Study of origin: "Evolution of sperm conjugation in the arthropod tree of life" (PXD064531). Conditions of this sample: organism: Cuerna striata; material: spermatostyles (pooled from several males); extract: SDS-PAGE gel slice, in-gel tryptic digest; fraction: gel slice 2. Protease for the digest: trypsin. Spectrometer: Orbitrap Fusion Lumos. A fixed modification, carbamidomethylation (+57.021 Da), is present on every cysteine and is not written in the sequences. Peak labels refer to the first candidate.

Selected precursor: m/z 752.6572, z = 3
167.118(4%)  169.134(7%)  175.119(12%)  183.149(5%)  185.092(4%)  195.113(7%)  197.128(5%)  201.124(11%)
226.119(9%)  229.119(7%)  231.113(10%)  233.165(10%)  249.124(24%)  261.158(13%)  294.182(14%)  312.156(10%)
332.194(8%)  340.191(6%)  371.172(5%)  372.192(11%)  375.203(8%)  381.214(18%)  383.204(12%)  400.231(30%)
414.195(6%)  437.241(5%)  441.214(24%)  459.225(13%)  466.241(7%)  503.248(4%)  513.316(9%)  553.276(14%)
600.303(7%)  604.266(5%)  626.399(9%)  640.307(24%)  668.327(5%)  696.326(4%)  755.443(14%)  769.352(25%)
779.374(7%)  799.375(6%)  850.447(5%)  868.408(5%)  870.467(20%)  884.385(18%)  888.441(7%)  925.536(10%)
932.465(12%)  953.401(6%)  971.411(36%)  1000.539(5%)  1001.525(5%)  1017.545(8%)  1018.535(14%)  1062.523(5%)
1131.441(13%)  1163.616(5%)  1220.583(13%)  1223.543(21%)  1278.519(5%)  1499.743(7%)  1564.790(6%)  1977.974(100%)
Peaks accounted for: y1 +R at 175.119, y4 +GSF at 466.241, y5 +S at 553.276, y6 +S at 640.307, y7 +E at 769.352, y8 +D at 884.385, y9 +S at 971.411, y10 +C at 1131.441, y11 +F at 1278.519, b2 +FI at 261.158, b3 +N at 375.203, y9-H2O at 953.401, a2 at 233.165, internal-PVD at 312.156, internal-PVDYE at 604.266
Shortlist:
1. FINPVDYEFCSDESSGSFR (near certain, 99%)
Modifications: only the fixed ones; Formula: C99H138N24O35S; Intensity explained: 27%; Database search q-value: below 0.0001